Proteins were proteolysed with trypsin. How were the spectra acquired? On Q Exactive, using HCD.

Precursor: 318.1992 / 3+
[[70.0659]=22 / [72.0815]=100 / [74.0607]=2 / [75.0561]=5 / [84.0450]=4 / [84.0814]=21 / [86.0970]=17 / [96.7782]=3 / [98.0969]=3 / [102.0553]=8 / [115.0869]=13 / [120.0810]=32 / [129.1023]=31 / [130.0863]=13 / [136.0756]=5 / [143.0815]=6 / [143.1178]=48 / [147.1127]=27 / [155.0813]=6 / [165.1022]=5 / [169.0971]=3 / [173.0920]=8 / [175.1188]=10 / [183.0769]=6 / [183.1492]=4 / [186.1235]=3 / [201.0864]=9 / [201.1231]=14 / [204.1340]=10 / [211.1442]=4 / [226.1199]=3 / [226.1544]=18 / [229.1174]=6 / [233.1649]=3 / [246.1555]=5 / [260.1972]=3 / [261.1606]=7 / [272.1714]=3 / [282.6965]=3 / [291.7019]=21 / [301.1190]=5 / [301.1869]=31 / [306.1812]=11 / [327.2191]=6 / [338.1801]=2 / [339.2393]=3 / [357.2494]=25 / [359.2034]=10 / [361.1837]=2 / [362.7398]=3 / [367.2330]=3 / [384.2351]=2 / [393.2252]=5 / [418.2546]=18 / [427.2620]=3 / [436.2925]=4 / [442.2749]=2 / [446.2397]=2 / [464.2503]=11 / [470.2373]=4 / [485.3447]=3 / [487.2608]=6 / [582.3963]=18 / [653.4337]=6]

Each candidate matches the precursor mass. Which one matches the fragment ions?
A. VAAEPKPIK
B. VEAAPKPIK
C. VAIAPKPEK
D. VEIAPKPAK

The answer is B. Matched b and y ions per candidate: 8 for A, 12 for B, 3 for C and 5 for D.

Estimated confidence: high, 99%
Fragment assignments:
immonium P	70.0659
immonium V	72.0815
y1^2	74.0607
immonium E-H2O	84.0450
immonium K-NH3	84.0814
immonium L/I	86.0970
immonium E	102.0553
internal-AA-CO	115.0869
y1-H2O	129.1023
y1-NH3	130.0863
internal-AA	143.0815
y1	147.1127
internal-AP	169.0971
internal-EA-CO	173.0920
internal-EA-H2O	183.0769
internal-PI-CO	183.1492
internal-EA	201.0864
a2	201.1231
internal-PI	211.1442
internal-PK	226.1544
b2	229.1174
y2	260.1972
y5^2	291.7019
y6^2	327.2191
y3-H2O	339.2393
y3	357.2494
y7^2	362.7398
y8-H2O^2	418.2546
y8^2	427.2620
internal-PKPI	436.2925
y4	485.3447
y5	582.3963
y6	653.4337